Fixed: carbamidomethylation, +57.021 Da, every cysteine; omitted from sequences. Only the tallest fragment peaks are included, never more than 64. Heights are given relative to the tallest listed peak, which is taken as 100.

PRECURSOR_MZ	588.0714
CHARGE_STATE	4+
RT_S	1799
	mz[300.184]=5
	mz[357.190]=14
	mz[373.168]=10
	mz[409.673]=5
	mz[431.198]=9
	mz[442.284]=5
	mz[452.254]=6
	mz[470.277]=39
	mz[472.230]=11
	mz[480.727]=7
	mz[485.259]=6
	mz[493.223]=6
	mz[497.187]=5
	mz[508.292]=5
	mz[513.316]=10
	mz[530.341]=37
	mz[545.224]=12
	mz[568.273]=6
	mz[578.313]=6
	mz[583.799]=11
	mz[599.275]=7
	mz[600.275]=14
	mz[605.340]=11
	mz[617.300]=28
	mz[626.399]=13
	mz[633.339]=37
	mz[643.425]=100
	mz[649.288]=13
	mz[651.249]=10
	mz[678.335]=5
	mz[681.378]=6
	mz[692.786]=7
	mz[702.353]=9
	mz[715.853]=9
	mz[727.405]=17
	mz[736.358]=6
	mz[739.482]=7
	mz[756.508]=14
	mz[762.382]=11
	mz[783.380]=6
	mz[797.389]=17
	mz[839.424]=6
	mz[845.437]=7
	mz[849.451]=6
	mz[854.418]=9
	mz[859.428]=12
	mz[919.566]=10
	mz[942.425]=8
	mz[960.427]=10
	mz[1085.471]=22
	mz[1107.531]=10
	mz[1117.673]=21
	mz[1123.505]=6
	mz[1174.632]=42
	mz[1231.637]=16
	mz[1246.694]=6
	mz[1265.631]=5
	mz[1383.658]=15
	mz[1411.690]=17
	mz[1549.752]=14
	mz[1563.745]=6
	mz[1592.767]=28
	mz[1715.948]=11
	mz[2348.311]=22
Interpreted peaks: 530.34 (y4), 643.43 (y5), 756.51 (y6), 919.57 (y7), 1117.67 (y9), 1246.69 (y10), 681.38 (y11^2), 1715.95 (y14), 715.85 (b12^2), 797.39 (b13^2), 513.32 (y4-NH3), 626.40 (y5-NH3), 739.48 (y6-NH3), 849.45 (y14-H2O^2), 617.30 (b5-NH3)
Rank 1: (-17.03)-QVFLYPEKDEPTYILNIKR (very likely, 90%)
PTMs: cyclisation to pyroglutamate on the N-terminus | Formula: C111H169N25O31 | Error: +6.3 ppm | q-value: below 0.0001 | Protein match: Apolipoprotein B-100 (APOB, P04114) | Protein positions: 140-158 | Measured neutral mass: 2348.256 Da

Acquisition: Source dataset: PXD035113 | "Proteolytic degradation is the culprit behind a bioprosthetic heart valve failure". Material from Homo sapiens was analysed. The peptides result from digestion with trypsin. Acquired on maXis.